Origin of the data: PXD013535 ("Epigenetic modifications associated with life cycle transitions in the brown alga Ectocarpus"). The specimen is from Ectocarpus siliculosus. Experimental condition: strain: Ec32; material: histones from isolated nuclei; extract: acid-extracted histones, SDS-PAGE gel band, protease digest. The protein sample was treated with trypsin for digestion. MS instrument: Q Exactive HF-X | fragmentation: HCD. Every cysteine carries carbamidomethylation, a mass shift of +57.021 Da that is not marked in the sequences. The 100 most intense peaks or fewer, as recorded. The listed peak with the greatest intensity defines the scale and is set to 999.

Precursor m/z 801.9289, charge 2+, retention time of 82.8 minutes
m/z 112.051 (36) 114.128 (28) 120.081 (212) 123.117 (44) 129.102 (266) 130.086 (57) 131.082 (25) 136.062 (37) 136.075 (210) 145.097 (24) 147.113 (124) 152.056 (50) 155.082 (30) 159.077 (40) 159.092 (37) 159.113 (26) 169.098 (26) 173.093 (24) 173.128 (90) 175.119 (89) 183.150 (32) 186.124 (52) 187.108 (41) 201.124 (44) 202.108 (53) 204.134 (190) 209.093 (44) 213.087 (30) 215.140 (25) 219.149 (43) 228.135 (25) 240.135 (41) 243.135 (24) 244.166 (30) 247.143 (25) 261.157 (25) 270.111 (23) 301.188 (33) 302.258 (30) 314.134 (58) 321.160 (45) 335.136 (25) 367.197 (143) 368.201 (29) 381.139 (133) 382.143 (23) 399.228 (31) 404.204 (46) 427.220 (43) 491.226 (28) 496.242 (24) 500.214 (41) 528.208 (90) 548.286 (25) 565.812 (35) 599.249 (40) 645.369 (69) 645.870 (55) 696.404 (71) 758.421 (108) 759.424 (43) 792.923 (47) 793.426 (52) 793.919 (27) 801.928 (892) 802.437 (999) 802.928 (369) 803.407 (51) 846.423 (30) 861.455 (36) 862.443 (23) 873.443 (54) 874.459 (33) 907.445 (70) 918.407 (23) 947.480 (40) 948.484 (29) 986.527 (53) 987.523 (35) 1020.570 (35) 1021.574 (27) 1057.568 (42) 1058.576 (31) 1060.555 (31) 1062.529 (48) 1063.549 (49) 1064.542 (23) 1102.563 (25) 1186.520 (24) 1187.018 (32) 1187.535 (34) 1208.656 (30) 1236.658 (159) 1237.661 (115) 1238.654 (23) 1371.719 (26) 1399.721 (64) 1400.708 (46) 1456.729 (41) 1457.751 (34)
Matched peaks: 129.102: y1-H2O+; 130.086: y1-NH3+; 136.075: Imm-Y; 147.113: y1+; 186.124: y2-H2O+; 187.108: y2-NH3+; 204.134: y2+; 314.134: b3+; 367.197: y3+; 368.201: y3+ 13C; 427.220: b4+; 496.242: y4+; 645.369: y11++; 645.870: y11++ 13C; 696.404: b6+; 792.923: precursor-H2O++; 793.426: precursor-NH3++; 801.928: precursor++; 802.437: precursor++ 13C; 907.445: y8+; 1020.570: b9+; 1021.574: b9+ 13C; 1063.549: y9+; 1208.656: a11+; 1236.658: b11+; 1237.661: b11+ 13C; 1238.654: b11+ 13C2; 1371.719: a12+; 1399.721: b12+; 1456.729: b13+
Rank 1: [+27.9949]-LGDILRPLNSEYGK (very likely, 85%)
Molecular formula: C71H115N19O23
Monoisotopic mass: 1601.8413 Da
Share of listed intensity explained: 56%
Bond coverage: 9 of 13
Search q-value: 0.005
From protein: Photosystem II reaction center protein H (psbH, D1J721)
Species: Ectocarpus siliculosus
Order not shown by the fragments: L1-D3, P7-N9